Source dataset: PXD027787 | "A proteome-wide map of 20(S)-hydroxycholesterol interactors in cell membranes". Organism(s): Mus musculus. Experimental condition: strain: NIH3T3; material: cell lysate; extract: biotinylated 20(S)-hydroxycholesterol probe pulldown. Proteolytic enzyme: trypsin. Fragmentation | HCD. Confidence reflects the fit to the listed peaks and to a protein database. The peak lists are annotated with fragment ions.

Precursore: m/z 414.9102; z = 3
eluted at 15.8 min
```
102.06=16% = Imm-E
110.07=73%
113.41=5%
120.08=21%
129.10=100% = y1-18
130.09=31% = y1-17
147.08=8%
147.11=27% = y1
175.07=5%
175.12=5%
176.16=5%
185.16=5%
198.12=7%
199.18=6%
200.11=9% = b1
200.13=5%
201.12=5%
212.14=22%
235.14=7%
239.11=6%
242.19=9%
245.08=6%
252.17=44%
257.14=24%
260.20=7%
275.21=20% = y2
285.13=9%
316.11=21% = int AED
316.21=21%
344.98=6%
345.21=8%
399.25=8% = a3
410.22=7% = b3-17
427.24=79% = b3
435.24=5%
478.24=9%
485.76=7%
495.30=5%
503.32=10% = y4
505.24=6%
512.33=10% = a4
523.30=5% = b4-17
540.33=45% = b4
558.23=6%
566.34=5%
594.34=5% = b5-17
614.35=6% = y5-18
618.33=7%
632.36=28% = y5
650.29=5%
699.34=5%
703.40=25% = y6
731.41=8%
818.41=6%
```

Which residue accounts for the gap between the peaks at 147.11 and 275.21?
The match is lysine (K): gap 128.10, residue mass 128.09.

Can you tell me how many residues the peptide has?
10 residues.

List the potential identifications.
(carb)-RVQLAEDLKK (confidence 90%)

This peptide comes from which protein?
Dynamin-like GTPase OPA1, mitochondrial (Opa1, P58281), residues 932 to 941; it is shared, with other genes numbering 1.

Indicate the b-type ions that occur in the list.
b1, b3 and b4.

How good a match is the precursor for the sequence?
Since the calculated m/z is 414.9103, the error works out to -0.3 ppm.

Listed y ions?
y1, y2, y4, y5 and y6.